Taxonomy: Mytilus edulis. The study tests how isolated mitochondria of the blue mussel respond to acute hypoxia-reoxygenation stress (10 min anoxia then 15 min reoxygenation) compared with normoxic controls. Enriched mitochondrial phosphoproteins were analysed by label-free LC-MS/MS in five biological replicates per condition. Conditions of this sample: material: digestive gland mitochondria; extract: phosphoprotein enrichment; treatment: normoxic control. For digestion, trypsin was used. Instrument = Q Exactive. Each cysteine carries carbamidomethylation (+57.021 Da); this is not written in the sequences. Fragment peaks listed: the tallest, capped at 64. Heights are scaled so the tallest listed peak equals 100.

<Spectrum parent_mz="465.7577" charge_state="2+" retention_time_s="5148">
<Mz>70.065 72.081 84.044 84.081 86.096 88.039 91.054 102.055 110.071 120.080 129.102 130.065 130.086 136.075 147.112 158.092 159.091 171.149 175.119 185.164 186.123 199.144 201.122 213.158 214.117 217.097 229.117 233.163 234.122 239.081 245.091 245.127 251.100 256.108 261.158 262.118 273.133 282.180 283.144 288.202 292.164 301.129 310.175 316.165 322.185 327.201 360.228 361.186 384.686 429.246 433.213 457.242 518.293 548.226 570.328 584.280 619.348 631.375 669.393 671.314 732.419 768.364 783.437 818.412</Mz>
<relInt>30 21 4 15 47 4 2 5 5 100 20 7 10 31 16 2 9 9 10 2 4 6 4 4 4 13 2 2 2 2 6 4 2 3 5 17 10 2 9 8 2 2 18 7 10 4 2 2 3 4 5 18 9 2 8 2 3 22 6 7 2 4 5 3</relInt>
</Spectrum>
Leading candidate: FNVIFYK (very strong)
Modifications: none; Mass error: -0.3 ppm; Matched intensity: 61%; Bonds covered: 6 of 6; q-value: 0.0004; Measured neutral mass: 929.501 Da
Peak identities: 147.11 is y1 | 310.18 is y2 | 457.24 is y3 | 570.33 is y4 | 669.39 is y5 | 783.44 is y6 | 262.12 is b2 | 361.19 is b3 | 129.10 is y1-H2O | 130.09 is y1-NH3 | 292.16 is y2-H2O | 245.09 is b2-NH3 | 234.12 is a2 | 185.16 is internal VI-CO | 186.12 is internal NV-CO | 213.16 is internal VI | 214.12 is internal NV | 233.16 is internal IF-CO | 261.16 is internal IF | 327.20 is internal NVI | 360.23 is internal VIF | 72.08 is Imm-V | 84.08 is Imm-K-NH3 | 86.10 is Imm-L/I | 120.08 is Imm-F | 136.08 is Imm-Y